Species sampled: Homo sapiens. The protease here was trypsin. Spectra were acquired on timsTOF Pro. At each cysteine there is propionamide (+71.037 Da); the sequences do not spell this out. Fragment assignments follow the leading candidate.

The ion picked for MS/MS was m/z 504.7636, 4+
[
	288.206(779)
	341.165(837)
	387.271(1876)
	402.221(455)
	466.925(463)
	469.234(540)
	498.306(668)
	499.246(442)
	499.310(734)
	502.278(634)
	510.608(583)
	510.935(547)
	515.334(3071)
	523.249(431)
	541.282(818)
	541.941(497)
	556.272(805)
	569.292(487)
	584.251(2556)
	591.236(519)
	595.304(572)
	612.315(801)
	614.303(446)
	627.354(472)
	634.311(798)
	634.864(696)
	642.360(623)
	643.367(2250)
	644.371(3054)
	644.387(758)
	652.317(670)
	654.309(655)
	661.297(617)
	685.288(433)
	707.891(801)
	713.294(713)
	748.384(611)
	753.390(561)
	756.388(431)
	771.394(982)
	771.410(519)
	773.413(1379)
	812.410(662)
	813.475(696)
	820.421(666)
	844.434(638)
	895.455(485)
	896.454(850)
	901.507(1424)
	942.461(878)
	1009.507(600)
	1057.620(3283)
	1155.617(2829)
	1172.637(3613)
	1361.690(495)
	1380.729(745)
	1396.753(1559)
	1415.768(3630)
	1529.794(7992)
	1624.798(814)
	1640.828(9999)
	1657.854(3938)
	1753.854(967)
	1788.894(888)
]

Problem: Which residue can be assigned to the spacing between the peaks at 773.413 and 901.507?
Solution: Observed 128.094, residue mass 128.095, matched to lysine (K).

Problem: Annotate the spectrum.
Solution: y(2) at 288.206; b(3)-H2O at 341.165; y(3) at 387.271; y(4)-NH3 at 498.306; y(12)+++ at 510.608; y(4) at 515.334; b(5)-H2O at 584.251; y(5)-NH3 at 627.354; y(10)-NH3++ at 634.864; y(10)++ at 643.367; y(5) at 644.371; y(11)++ at 707.891; b(6)-H2O at 713.294; y(6)-NH3 at 756.388; y(6) at 773.413; y(13)-H2O++ at 820.421; y(7) at 901.507; y(8) at 1057.620; y(9)-NH3 at 1155.617; y(9) at 1172.637; y(11)-H2O at 1396.753; y(12) at 1529.794; y(13)-NH3 at 1640.828; y(13) at 1657.854; y(14) at 1788.894

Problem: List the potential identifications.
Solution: QVMQDELDRKEEQVLR
Estimated probability: 0.99